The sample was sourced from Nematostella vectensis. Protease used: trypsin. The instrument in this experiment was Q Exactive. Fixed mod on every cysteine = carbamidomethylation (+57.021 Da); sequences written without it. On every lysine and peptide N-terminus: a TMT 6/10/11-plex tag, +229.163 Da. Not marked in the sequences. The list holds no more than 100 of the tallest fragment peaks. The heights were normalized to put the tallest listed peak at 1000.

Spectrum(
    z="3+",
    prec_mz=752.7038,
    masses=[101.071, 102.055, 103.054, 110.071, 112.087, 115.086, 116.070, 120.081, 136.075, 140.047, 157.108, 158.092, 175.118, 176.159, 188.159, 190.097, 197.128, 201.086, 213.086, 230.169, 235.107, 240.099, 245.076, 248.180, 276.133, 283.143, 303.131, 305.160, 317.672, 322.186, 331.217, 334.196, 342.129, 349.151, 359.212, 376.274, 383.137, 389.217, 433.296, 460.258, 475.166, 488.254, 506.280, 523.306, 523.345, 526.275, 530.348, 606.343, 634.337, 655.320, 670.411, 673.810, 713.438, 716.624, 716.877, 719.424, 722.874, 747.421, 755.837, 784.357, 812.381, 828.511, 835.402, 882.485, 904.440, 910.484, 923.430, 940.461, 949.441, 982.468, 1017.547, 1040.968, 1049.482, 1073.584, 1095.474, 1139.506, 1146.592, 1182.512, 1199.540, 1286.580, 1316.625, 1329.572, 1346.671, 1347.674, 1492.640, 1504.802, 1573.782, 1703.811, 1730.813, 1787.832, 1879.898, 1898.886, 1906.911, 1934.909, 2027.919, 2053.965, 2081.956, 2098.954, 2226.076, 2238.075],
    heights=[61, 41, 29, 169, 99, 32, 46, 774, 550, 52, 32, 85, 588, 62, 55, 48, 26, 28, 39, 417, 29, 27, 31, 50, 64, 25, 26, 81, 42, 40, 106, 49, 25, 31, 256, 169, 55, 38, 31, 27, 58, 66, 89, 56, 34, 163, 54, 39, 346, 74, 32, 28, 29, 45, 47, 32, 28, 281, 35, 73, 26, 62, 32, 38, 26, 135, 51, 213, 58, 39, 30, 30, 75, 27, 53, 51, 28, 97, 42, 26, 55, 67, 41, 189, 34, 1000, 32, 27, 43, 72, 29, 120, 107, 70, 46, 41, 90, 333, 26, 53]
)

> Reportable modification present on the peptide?
No, none to report.

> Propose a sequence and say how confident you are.
  EFQLYFSGDREEGFFR | 0.99

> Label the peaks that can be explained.
imm. Q at 101.071 | imm. E at 102.055 | imm. R-NH3 at 112.087 | imm. F at 120.081 | imm. Y at 136.075 | y1-H2O at 157.108 | y1-NH3 at 158.092 | y1 at 175.118 | whole tag at 230.169 | internal-FS at 235.107 | internal-FQ at 276.133 | y2-NH3 at 305.160 | y2 at 322.186 | a1 at 331.217 | b1 at 359.212 | internal-FQL at 389.217 | b2 at 506.280 | y4 at 526.275 | a3 at 606.343 | b3 at 634.337 | y5 at 655.320 | y11^2 at 673.810 | a4 at 719.424 | b4 at 747.421 | y6 at 784.357 | a5 at 882.485 | b5 at 910.484 | y7-NH3 at 923.430 | y7 at 940.461 | y15^2 at 949.441 | y9-NH3 at 1095.474 | y10-NH3 at 1182.512 | y10 at 1199.540 | b9 at 1316.625 | y11-NH3 at 1329.572 | y12-NH3 at 1492.640 | b12 at 1730.813 | b13 at 1787.832 | a14 at 1906.911 | b14 at 1934.909 | a15 at 2053.965 | b15 at 2081.956

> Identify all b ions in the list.
b1, b2, b3, b4, b5, b9, b12, b13, b14 and b15.

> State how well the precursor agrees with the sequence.
Calculation gives m/z 752.7023, hence an error of +2.0 ppm.

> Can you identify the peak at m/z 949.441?
The ion observed at m/z 949.441 is y15^2. It represents the last 15 residues (FQLYFSGDREEGFFR), charge 2+.

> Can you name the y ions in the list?
y1, y2, y4, y5, y6, y7, y10, y11 and y15.